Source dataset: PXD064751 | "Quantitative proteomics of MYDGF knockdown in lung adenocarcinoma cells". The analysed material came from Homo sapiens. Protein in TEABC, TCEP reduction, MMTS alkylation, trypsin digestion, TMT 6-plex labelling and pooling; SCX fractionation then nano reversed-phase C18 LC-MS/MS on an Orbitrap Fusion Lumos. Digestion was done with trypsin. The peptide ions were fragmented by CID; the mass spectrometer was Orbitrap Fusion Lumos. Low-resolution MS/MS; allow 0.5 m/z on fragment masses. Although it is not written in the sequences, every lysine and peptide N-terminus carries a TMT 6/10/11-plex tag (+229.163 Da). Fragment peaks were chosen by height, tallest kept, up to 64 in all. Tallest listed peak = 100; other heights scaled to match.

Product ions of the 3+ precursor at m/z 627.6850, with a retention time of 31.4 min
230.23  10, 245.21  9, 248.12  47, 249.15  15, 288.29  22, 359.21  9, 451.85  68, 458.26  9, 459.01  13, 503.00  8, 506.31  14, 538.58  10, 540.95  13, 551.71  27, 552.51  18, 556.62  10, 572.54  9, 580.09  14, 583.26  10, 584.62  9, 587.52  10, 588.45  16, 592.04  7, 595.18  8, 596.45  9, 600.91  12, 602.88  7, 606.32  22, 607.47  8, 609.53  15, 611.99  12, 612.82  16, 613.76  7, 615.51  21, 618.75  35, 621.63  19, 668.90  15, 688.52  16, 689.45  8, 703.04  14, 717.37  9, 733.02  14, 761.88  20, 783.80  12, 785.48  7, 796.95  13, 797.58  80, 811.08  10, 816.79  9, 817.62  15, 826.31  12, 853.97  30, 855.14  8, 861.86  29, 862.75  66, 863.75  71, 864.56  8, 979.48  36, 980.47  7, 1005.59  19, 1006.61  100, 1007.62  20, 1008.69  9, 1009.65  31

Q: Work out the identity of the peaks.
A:
- 288.29: y_2
- 451.85: y_5++
- 583.26: y_7++
- 688.52: y_9++
- 761.88: y_10++
- 359.21: b_1
- 506.31: b_2
- 717.37: b_4
- 979.48: b_6
- 668.90: b_7++
- 733.02: b_8++
- 797.58: b_9++
- 853.97: b_10++
- 980.47: b_6 iso1

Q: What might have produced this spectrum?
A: EFPNFDKQELR [99%]

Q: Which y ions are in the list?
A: y2, y5, y7, y9 and y10.

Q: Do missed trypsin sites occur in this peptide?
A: 1, C-terminal to K7.

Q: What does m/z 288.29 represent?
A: The peak at m/z 288.29 comes from y_2, that is, the last 2 residues (LR), charge 1+.